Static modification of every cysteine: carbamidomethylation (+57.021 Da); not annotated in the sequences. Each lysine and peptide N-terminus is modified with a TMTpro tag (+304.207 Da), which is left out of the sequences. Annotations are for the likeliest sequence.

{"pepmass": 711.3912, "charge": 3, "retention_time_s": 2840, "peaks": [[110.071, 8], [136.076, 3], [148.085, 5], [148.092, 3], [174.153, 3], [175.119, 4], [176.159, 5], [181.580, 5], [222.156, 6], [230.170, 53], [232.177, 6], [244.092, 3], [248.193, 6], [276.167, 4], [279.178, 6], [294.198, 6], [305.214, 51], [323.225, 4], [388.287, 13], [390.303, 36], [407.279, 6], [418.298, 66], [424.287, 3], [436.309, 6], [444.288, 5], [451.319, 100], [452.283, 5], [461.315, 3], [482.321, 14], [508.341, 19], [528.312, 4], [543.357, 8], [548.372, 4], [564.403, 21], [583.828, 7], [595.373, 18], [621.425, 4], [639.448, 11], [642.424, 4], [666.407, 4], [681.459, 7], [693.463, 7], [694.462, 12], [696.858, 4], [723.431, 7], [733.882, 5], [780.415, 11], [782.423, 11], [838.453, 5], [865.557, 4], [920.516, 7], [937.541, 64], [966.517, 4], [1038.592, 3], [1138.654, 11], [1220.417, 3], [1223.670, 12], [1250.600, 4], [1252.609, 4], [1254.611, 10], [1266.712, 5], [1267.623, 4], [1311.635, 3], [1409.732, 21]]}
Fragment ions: 451.319 y1 +K | 508.341 y2 +G | 595.373 y3 +S | 666.407 y4 +A | 723.431 y5 +G | 838.453 y6 +D | 966.517 y8 +GA | 461.315 b1 +R | 937.541 b5 | 1038.592 b6 +T | 583.828 b7^2+ +Q | 1223.670 b8 +G | 1409.732 b10 +AD | 733.882 b11^2+ +G | 543.357 b2-NH3 | 642.424 b3-NH3 | 920.516 b5-NH3 | 696.858 b10-NH3^2+ | 244.092 internal GAD | 136.076 immonium Y | 305.214 cleaved tag
Matches:
- RVVYDTQGADGASGK, confident, 99%
Molecular formula: C79[13C]14H152N22[15N]4O30; Calculated monoisotopic mass: 2131.1519 Da; Mass error: -0.0 ppm; Protein: Ras-related protein Rab-27B (Rab27b, Q99P58)

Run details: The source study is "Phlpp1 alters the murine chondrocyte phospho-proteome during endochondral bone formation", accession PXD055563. Sample origin: Mus musculus. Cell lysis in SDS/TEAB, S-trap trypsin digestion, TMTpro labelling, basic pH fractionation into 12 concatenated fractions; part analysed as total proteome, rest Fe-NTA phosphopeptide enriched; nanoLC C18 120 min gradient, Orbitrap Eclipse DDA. Recorded for this sample: material: chondrocytes; extract: total protein (unenriched); fraction: 04. Digestion enzyme: trypsin.